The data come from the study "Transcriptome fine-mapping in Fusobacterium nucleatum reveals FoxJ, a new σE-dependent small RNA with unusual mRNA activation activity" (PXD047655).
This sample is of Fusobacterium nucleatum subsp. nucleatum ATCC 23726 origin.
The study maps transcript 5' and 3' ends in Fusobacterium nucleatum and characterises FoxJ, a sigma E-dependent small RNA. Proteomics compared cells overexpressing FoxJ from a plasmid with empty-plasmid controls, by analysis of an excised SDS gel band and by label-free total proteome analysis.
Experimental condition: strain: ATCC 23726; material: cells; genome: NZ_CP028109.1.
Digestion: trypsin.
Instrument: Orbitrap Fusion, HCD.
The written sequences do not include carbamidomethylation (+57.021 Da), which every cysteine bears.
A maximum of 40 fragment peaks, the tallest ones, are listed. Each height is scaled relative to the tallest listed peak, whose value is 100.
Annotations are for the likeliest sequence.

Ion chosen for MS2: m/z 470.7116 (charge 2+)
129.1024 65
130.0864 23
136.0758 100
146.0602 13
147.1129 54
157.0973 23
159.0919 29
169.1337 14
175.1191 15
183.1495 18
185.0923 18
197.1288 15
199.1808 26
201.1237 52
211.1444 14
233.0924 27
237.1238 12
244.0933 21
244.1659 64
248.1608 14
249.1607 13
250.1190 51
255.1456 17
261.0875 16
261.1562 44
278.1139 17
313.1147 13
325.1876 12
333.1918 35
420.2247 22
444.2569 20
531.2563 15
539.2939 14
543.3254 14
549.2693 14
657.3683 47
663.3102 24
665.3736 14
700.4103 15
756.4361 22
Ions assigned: y1 +K = 147.1129, y2 +W = 333.1918, y3 +S = 420.2247, y4 +E = 549.2693, y5 +N = 663.3102, b2 +NY = 278.1139, y1-H2O = 129.1024, y1-NH3 = 130.0864, y4-H2O = 531.2563, b2-NH3 = 261.0875, a2 = 250.1190, imm(Y) = 136.0758, imm(W) = 159.0919
Possible identities:
1. NYNESWK: near certain
Mods: none | Chemical formula: C42H57N11O14 | Error: +0.0 ppm | Matched intensity: 44% | Source protein: Lipoprotein (HMPREF0397_1348, D5RDR3) | Residues: 236-242 | Protein's organism: Fusobacterium nucleatum | Residues whose order the peaks leave open: N1-Y2